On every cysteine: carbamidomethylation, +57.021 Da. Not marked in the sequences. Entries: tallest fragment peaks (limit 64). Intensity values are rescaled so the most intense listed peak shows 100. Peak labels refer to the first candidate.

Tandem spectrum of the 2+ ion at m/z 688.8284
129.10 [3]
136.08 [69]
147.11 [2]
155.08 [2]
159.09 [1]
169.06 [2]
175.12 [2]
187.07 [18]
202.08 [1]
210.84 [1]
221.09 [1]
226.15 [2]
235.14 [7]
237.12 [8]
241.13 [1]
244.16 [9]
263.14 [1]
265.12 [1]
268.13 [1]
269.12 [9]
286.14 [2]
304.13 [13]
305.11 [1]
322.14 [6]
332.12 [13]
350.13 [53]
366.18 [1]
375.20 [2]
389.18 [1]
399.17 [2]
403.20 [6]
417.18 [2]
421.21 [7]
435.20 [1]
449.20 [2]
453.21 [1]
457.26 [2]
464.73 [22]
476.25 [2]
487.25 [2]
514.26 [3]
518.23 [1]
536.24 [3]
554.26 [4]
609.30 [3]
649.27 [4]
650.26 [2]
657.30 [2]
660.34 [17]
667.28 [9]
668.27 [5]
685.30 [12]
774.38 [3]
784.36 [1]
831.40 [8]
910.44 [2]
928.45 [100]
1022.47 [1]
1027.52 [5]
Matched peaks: 928.45 y9, 136.08 immonium Y, 350.13 b3, 464.73 y9(2+), 187.07 b2, 660.34 y6, 332.12 b3-H2O, 269.12 int(PGN), 244.16 y2, 831.40 y8, 421.21 a4, 235.14 int(YV-CO), 322.14 a3, 1027.52 y10, 554.26 int(PGNPST), 774.38 y7, 129.10 y1-H2O, 514.26 y10(2+), 169.06 b2-H2O, 155.08 int(PG), 375.20 y3, 449.20 b4, 147.11 y1, 417.18 int(PSTM), 476.25 y4, 910.44 y9-H2O, 286.14 int(PST), 226.15 y2-H2O, 366.18 int(PGNP), 268.13 int(PST-H2O), 221.09 int(GY), 453.21 int(PGNPS), 263.14 int(YV)
Candidates, best first:
* EGYVPGNPSTMPK (prob. 99%)
Modified residues: none
Molecular formula: C60H93N15O20S
Bond coverage: 10 of 12
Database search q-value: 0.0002
Order taken from the database: E1-G2, P8-S9

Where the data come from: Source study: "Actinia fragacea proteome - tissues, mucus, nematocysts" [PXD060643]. The sample comes from Actinia fragacea. Recorded for this sample: material: nematocysts; extract: SDT buffer protein extract, trypsin digest. Digestion was done with trypsin. For these measurements the instrument was Q Exactive HF.